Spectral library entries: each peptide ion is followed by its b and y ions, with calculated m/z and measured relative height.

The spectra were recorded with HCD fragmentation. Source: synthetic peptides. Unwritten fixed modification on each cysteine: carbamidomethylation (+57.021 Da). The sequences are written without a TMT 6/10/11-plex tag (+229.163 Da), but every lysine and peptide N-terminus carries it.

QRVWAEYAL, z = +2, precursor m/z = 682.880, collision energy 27
132.102	3	y1
203.139	9	y2
358.229	1	b1
366.202	3	y3
400.242	4	b4^2
435.761	4	b5^2
495.245	1	y4
500.282	31	b6^2
514.330	1	b2
581.814	50	b7^2
613.398	3	b3
617.333	100	b8^2
799.478	2	b4
870.515	2	b5
999.557	6	b6
1162.621	5	b7
1233.658	2	b8

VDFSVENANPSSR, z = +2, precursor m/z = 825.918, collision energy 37
175.119	29	y1
262.151	7	y2
329.239	35	b1
349.183	2	y3
444.266	100	b2
446.236	38	y4
560.279	10	y5
591.334	22	b3
631.316	12	y6
678.366	40	b4
745.359	34	y7
777.434	31	b5
874.401	16	y8
906.477	34	b6
973.470	12	y9
1020.520	27	b7
1060.502	24	y10
1091.557	21	b8
1205.600	24	b9
1207.570	70	y11
1322.597	39	y12
1389.685	1	b11
1476.717	10	b12

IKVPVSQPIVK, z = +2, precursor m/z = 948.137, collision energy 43
343.254	33	b1
376.276	72	y1
475.344	35	y2
498.355	10	b5^2
541.871	12	b6^2
588.428	4	y3
605.900	18	b7^2
685.481	45	y4
700.512	100	b2
799.581	44	b3
896.633	4	b4
900.572	6	y6
995.702	8	b5
1082.734	6	b6
1096.693	8	y8
1210.792	6	b7

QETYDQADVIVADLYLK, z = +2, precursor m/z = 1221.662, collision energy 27
358.229	24	b1
376.276	78	y1
487.271	37	b2
489.360	34	y2
588.319	23	b3
652.423	39	y3
751.382	22	b4
765.507	72	y4
866.409	100	b5
951.571	48	y6
1050.640	30	y7
1065.505	20	b7
1163.724	25	y8
1262.792	25	y9
1279.600	17	b9
1392.684	17	b10
1576.915	22	y12